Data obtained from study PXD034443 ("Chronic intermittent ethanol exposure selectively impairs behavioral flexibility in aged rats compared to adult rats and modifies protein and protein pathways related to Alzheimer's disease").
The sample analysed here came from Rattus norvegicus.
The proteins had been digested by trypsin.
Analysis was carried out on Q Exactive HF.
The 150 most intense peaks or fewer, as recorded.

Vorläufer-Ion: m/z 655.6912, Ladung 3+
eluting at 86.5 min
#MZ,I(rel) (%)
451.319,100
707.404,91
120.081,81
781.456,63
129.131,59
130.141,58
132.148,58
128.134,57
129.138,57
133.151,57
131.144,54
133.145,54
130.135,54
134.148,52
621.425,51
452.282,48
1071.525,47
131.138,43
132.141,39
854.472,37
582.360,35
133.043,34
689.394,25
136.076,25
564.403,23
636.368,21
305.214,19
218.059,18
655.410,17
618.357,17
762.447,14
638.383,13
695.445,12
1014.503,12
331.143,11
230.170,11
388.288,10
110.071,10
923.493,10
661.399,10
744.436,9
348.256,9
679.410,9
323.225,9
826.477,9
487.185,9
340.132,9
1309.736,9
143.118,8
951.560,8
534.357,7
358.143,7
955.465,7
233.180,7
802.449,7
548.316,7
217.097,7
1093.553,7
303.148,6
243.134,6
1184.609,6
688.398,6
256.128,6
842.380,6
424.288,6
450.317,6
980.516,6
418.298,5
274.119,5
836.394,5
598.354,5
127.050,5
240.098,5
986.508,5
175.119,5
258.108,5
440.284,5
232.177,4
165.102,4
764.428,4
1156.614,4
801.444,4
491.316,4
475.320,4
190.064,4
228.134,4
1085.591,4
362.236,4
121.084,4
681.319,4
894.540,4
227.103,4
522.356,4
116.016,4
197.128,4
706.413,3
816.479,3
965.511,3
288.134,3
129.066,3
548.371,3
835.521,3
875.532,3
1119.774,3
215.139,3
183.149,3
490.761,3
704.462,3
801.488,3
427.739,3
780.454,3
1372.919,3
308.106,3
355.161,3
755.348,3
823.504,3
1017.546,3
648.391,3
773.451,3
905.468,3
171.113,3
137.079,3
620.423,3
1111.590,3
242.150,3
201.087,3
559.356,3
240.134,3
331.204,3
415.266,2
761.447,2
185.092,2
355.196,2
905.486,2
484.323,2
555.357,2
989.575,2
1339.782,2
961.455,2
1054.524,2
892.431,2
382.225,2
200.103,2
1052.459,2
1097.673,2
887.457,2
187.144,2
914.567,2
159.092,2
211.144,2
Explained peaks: [(451.319, "y1"), (707.404, "b4"), (120.081, "imm. F"), (781.456, "y4"), (129.131, "tag reporter"), (130.141, "tag reporter"), (132.148, "tag reporter"), (128.134, "tag reporter"), (129.138, "tag reporter"), (133.151, "tag reporter"), (131.144, "tag reporter"), (133.145, "tag reporter"), (130.135, "tag reporter"), (134.148, "tag reporter"), (621.425, "y3"), (452.282, "b1"), (1071.525, "b7"), (131.138, "tag reporter"), (132.141, "tag reporter"), (854.472, "b5"), (133.043, "imm. C(cam)"), (689.394, "b4-H2O"), (564.403, "y2"), (636.368, "b3"), (305.214, "tag ion"), (218.059, "int(C[+57.0215]G)"), (618.357, "b3-H2O"), (1014.503, "b6"), (331.143, "int(C[+57.0215]GI)"), (679.410, "a4"), (826.477, "a5"), (143.118, "int(GI-CO)"), (951.560, "y6"), (1184.609, "b8"), (256.128, "int(PSA)"), (424.288, "a1"), (986.508, "a6"), (764.428, "y4-NH3"), (1156.614, "a8"), (190.064, "int(C[+57.0215]G-CO)"), (121.084, "imm. F+i"), (894.540, "y5"), (308.106, "int(FC[+57.0215])"), (171.113, "int(GI)"), (1111.590, "y7"), (185.092, "int(PS)")]
Suggested sequence: [+304.2071]-FPSAFC[+57.0215]GIC[+57.0215]GLK[+304.2071] 99%
Elemental formula: C77[13C]14H143N17[15N]4O22S2 | Calculated mass: 1964.0509 Da | Precursor error: +0.4 ppm | Explained intensity: 72% | From protein: Fatty-acid amide hydrolase 1 (Faah, P97612) | Position in protein: 244-255